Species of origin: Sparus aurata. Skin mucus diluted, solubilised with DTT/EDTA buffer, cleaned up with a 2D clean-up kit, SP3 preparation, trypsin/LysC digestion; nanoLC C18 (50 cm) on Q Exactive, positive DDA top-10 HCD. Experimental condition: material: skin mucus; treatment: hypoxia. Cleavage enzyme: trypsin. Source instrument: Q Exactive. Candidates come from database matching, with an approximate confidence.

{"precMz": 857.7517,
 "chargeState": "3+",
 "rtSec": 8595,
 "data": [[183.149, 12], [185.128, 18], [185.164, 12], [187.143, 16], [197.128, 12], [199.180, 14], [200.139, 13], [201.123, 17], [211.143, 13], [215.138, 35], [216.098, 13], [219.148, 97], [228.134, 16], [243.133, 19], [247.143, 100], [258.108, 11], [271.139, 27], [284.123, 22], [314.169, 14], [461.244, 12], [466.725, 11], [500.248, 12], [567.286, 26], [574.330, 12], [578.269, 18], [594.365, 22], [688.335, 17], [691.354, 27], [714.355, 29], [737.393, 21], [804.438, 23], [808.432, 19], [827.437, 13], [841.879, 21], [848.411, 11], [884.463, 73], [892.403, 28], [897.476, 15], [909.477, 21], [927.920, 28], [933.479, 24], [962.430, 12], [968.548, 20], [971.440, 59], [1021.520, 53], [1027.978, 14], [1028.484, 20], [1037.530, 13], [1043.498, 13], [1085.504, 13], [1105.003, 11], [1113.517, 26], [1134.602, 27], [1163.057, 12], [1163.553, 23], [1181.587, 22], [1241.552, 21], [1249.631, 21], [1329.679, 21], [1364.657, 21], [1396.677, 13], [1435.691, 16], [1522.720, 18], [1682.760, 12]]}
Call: VFVGNLSATC(cam)SADDLHGLFSTFGR
Confidence in the match: confident
PTMs: carbamidomethylation on C10; Protein: RNA-binding protein 14 (LOC115594122, A0A671VI61); Protein positions: 84-107; Residues whose order the peaks leave open: V1-F2, G4-N5, S20-R24
Peak assignments:
y5: 567.286
y6: 714.355
y7: 827.437
y8: 884.463
y9: 1021.520
y10: 1134.602
y11: 1249.631
y12: 1364.657
y13: 1435.691
y14: 1522.720
y15: 1682.760
y15²⁺: 841.879
y16²⁺: 892.403
y17²⁺: 927.920
y18²⁺: 971.440
y19²⁺: 1027.978
y21²⁺: 1113.517
y22²⁺: 1163.057
b2: 247.143
y18-H2O²⁺: 962.430
y21-NH3²⁺: 1105.003
b5-NH3: 500.248
a2: 219.148
int NL-CO: 200.139
int LS: 201.123
int NL: 228.134
int VGN: 271.139
y19²⁺ isotope: 1028.484
y22²⁺ isotope: 1163.553